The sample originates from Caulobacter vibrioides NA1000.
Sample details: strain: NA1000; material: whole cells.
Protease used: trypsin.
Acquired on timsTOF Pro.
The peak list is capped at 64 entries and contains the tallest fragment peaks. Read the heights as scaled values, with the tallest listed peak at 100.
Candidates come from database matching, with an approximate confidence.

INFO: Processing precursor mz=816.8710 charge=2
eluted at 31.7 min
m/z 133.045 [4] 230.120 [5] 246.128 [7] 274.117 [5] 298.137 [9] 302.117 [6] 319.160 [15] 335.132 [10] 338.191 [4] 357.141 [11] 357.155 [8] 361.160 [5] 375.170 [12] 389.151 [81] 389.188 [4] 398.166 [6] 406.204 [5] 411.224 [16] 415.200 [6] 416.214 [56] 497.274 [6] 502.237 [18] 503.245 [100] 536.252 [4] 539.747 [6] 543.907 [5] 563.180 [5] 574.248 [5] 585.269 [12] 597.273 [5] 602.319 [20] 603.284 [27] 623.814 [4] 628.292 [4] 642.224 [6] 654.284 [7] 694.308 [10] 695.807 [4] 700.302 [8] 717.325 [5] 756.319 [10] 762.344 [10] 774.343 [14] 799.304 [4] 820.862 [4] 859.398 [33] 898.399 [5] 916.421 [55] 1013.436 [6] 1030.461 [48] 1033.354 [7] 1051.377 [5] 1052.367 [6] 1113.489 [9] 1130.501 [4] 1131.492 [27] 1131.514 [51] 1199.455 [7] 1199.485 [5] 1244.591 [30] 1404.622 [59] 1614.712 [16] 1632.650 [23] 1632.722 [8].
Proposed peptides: {"DIC[Carbamidomethyl]ITNGPC[Carbamidomethyl]VSPDGK": 0.99}
Formula: C66H109N19O25S2
Calculated monoisotopic mass: 1631.7283 Da
Share of listed intensity explained: 72%
Taxon: Caulobacter vibrioides
Assigned peaks:
319.160	y3
416.214	y4
503.245	y5
602.319	y6
762.344	y7
859.398	y8
916.421	y9
1030.461	y10
1131.514	y11
1244.591	y12
1404.622	y13
389.151	b3
502.237	b4
603.284	b5
717.325	b6
774.343	b7
1130.501	b10
898.399	y9-H2O
694.308	y13-NH3^2
585.269	b5-H2O
700.302	b6-NH3
1013.436	b9-H2O
1113.489	b10-NH3
361.160	a3
357.141	internal SPDG
375.170	internal C[Carbamidomethyl]IT
133.045	Imm-C(cam)